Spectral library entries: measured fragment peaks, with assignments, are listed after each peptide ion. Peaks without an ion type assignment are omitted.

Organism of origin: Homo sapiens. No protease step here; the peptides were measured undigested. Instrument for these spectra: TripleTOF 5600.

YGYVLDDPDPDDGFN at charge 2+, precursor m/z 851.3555
664.259 100 (y6)
384.154 90 (b3)
876.336 63 (y8)
647.231 53 (y6-NH3)
1422.588 45 (b13)
221.088 32 (b2)
133.061 27 (y1)
1219.498 19 (y11)
Certainty: firm

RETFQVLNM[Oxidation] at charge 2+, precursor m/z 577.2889
662.324 100 (b5)
761.397 92 (b6)
280.095 91 (y2)
1153.569 56 (prec)
733.397 50 (a6)
263.073 49 (y2-NH3)
988.522 46 (b8)
166.055 45 (y1)
874.475 38 (b7)
846.490 24 (a7)
506.275 23 (a4)
534.268 20 (b4)
376.151 19 (y3-NH3)
393.175 16 (y3)
492.251 15 (y4)
387.200 15 (b3)
744.359 11 (b6-NH3)
Certainty: firm

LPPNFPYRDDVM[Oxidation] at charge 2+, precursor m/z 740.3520
1269.557 100 (y10)
1205.556 87 (y10-CH4SO)
683.808 81 (y11 2+)
911.388 49 (y7)
651.809 20 (y11-CH4SO 2+)
183.147 19 (a2)
211.141 17 (b2)
1172.512 15 (y9)
1058.470 12 (y8)
647.283 12 (int(PYRDD))
569.310 11 (b5)
456.222 11 (int(PPNF))
1348.623 9 (y11-H2O)
994.468 8 (y8-CH4SO)
541.311 8 (a5)
359.170 8 (int(PNF))
1251.541 8 (y10-H2O)
166.051 7 (y1)
635.280 7 (y10 2+)
1215.584 5 (b10)
Certainty: firm